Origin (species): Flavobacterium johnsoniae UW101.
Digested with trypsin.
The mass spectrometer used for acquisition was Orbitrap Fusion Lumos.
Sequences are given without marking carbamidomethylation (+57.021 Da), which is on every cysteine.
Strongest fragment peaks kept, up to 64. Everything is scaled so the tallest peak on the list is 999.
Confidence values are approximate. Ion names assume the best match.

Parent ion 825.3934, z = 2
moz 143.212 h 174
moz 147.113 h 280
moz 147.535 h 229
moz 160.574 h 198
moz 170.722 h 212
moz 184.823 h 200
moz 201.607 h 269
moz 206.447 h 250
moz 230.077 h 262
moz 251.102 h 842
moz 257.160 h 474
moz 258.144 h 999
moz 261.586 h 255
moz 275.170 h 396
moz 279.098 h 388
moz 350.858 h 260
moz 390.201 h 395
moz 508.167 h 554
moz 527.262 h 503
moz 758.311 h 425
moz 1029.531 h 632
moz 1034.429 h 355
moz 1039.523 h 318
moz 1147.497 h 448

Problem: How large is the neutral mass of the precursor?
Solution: First m/z − 1.00728, then × 2: 1648.772 Da.

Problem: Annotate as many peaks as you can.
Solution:
147.113: y1
230.077: internal ND
251.102: a2
257.160: y2-H2O
258.144: y2-NH3
275.170: y2
279.098: b2
390.201: y3
508.167: b4
527.262: internal IHFE
758.311: b6
1029.531: y8
1034.429: b8
1147.497: b9

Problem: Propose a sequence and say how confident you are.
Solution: DYNDIHFELIDQK (confidence 99%)

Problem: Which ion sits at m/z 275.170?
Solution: The signal at m/z 275.170 corresponds to y2, namely the last 2 residues (QK), charge 1+.

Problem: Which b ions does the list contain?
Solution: b2, b4, b6, b8 and b9.

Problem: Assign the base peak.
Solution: The signal at m/z 258.144 corresponds to y2-NH3, namely the last 2 residues (QK), charge 1+ after loss of ammonia.

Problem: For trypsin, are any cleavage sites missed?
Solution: Missed cleavages: none.